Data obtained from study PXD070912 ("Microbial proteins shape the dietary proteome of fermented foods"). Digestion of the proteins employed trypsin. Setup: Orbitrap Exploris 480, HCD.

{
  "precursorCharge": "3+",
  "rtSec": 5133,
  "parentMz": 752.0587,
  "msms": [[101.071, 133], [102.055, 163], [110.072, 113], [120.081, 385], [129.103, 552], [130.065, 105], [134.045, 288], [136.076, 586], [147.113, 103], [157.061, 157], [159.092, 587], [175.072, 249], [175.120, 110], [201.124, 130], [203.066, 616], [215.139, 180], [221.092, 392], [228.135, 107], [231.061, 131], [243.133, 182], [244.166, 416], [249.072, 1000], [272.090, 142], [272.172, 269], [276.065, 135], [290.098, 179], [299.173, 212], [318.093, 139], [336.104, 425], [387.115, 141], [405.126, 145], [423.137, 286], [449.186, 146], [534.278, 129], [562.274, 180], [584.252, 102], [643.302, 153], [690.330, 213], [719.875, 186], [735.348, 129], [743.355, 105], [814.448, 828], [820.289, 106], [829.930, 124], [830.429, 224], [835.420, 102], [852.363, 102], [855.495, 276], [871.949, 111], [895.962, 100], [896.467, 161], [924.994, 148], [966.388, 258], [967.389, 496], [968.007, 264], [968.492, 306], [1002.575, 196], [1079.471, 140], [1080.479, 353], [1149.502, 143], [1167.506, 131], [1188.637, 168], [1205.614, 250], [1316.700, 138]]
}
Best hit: YGVSGYPTIQWFPKGSLEPK - secure
Modified residues: none | Error: +3.2 ppm | Share of listed intensity explained: 33% | Backbone bonds with an ion: 8 of 19 | Measured neutral mass: 2253.154 Da
Peak annotations: 101.071 -> immonium Q, 102.055 -> immonium E, 120.081 -> immonium F, 129.103 -> y(1)-H2O, 136.076 -> immonium Y, 147.113 -> y(1), 159.092 -> immonium W, 221.092 -> b(2), 244.166 -> y(2), 814.448 -> y(14)++, 855.495 -> y(8), 968.007 -> y(17)++, 1188.637 -> y(10), 1316.700 -> y(11)
Another precursor seems to contribute: FGPM[+15.9949]IQC[+57.0215]DLSSDD (2+), giving 134.045 -> y(1), 249.072 -> y(2), 336.104 -> y(3), 423.137 -> y(4), 449.186 -> b(4), 562.274 -> b(5), 690.330 -> b(6)